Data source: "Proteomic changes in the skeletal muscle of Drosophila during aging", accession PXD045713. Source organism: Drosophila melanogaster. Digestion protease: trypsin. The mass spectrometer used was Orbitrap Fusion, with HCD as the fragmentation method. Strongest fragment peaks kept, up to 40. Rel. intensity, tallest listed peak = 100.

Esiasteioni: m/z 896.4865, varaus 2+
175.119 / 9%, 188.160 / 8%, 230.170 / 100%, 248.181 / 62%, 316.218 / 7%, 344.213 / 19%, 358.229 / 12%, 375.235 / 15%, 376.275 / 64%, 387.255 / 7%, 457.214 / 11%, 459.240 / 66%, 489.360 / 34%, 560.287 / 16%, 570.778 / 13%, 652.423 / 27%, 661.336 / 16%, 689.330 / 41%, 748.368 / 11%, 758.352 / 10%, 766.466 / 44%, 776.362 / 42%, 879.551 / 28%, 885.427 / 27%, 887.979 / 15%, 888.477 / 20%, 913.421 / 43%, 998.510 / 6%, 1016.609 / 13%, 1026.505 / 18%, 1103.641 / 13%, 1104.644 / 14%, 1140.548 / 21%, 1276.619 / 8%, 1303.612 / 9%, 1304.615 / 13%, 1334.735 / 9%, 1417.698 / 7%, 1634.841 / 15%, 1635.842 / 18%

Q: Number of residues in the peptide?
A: The peptide has 11 residues.

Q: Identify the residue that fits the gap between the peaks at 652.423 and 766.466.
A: The peaks are 114.043 apart, matching asparagine (N) with residue mass 114.043.

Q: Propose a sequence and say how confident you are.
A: (+229.16)-NDTESHLNYLK(+229.16) (0.99)

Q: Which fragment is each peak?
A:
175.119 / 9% ?, 188.160 / 8% ?, 230.170 / 100% cleaved tag, 248.181 / 62% ?, 316.218 / 7% a1, 344.213 / 19% b1, 358.229 / 12% ?, 375.235 / 15% ?, 376.275 / 64% y1, 387.255 / 7% ?, 457.214 / 11% b6(2+), 459.240 / 66% b2, 489.360 / 34% y2, 560.287 / 16% b3, 570.778 / 13% b8(2+), 652.423 / 27% y3, 661.336 / 16% a4, 689.330 / 41% b4, 748.368 / 11% a5, 758.352 / 10% b5-H2O, 766.466 / 44% y4, 776.362 / 42% b5, 879.551 / 28% y5, 885.427 / 27% a6, 887.979 / 15% p-NH3(2+), 888.477 / 20% p-NH3(2+)+i, 913.421 / 43% b6, 998.510 / 6% a7, 1016.609 / 13% y6, 1026.505 / 18% b7, 1103.641 / 13% y7, 1104.644 / 14% y7+i, 1140.548 / 21% b8, 1276.619 / 8% ?, 1303.612 / 9% b9, 1304.615 / 13% b9+i, 1334.735 / 9% ?, 1417.698 / 7% ?, 1634.841 / 15% ?, 1635.842 / 18% ?

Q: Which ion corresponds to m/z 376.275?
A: That peak, m/z 376.275, is y1: the last residue (K), charge 1+.

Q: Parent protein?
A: Muscle-specific protein 300 kDa (Msp300, M9MRD1), residues 2469 to 2479.

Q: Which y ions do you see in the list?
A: y1, y2, y3, y4, y5, y6 and y7.